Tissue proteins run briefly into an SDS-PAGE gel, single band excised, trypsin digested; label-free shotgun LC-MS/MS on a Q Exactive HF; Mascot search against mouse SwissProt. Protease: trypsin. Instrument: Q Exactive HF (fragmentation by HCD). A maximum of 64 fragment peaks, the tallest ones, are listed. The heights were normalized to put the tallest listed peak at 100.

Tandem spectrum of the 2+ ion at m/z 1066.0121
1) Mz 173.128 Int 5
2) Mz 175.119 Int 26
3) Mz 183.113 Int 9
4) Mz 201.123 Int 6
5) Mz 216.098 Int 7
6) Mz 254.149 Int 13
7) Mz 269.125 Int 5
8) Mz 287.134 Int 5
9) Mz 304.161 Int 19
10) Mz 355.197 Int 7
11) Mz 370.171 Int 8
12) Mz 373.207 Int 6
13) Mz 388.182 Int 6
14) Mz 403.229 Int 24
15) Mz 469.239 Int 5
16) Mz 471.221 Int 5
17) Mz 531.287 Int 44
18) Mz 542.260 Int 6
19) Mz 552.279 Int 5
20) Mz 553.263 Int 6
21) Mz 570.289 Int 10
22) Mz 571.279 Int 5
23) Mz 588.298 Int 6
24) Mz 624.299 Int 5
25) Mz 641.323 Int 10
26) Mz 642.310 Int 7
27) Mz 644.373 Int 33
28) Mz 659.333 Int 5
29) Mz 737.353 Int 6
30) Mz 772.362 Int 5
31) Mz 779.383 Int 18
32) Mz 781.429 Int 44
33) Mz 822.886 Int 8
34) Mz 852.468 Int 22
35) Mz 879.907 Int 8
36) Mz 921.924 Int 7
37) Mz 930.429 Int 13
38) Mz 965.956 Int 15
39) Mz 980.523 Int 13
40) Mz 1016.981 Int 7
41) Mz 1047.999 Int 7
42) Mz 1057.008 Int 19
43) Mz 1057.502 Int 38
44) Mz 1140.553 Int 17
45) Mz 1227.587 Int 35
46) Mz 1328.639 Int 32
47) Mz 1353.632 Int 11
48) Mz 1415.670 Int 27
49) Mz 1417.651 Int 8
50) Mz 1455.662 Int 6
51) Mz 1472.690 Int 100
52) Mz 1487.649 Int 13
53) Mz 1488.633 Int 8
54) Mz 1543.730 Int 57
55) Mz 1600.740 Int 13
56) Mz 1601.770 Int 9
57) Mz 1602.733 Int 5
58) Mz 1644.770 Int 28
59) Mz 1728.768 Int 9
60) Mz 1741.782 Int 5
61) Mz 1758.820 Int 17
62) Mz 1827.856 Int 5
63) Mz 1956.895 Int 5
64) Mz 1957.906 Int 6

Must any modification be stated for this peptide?
Yes. Present: carbamidomethylation on C12.

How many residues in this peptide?
The peptide has 20 residues.

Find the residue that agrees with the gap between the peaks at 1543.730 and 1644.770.
Taking the difference yields 101.040, in agreement with threonine (T), residue mass 101.048.

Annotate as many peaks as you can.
{"175.119": "y1", "304.161": "y2", "403.229": "y3", "531.287": "y4", "644.373": "y5", "781.429": "y6", "852.468": "y7", "980.523": "y8", "1140.553": "y9", "1227.587": "y10", "1328.639": "y11", "1415.670": "y12", "1472.690": "y13", "1543.730": "y14", "772.362": "y14^2+", "1644.770": "y15", "822.886": "y15^2+", "1758.820": "y16", "879.907": "y16^2+", "930.429": "y17^2+", "965.956": "y18^2+", "201.123": "b2", "373.207": "b4", "588.298": "b6", "659.333": "b7", "1487.649": "b15", "1600.740": "b16", "1827.856": "b18", "1956.895": "b19", "287.134": "y2-NH3", "1455.662": "y13-NH3", "1741.782": "y16-NH3", "921.924": "y17-NH3^2+", "183.113": "b2-H2O", "254.149": "b3-H2O", "355.197": "b4-H2O", "469.239": "b5-H2O", "570.289": "b6-H2O", "641.323": "b7-H2O", "642.310": "b7-NH3", "173.128": "a2", "1057.008": "p-H2O^2+", "1057.502": "p-NH3^2+", "216.098": "int(TN)", "388.182": "int(TATN)", "1957.906": "b19 isotope"}

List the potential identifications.
1. VTATNTAGSTSC[Carbamidomethyl]QAHLQVER: 99%

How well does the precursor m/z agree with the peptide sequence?
Theoretical m/z 1066.0135; mass error -1.3 ppm.